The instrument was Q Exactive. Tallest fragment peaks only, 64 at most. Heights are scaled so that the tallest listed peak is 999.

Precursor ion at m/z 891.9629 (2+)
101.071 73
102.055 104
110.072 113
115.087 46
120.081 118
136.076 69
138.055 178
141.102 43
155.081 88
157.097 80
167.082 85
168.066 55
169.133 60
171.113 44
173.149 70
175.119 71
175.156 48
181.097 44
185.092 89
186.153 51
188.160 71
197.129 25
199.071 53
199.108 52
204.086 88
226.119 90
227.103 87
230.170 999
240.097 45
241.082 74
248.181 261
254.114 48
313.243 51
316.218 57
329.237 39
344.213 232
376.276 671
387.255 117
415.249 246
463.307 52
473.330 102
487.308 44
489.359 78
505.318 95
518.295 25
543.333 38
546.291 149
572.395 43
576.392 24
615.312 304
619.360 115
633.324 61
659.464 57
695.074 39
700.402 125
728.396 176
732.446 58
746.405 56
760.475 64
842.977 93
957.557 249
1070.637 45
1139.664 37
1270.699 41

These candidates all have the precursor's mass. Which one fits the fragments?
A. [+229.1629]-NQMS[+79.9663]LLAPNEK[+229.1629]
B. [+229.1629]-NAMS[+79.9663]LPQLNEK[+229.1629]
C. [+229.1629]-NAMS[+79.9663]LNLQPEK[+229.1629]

B fits best.

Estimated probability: 99%
Peak labels: 230.170 is tag ion | 376.276 is y1+ | 615.312 is b4-H3PO4+ | 957.557 is y6+ | 415.249 is b2+ | 344.213 is b1+ | 728.396 is b5-H3PO4+ | 546.291 is b3+ | 387.255 is a2+ | 619.360 is y3+ | 102.055 is E immonium | 505.318 is y2+ | 842.977 is p-H3PO4++ | 101.071 is Q immonium | 732.446 is y4+ | 316.218 is a1+ | 1070.637 is y7+ | 487.308 is y2-H2O+ | 1270.699 is y9-H3PO4+ | 1139.664 is y8-H3PO4+ | 518.295 is a3+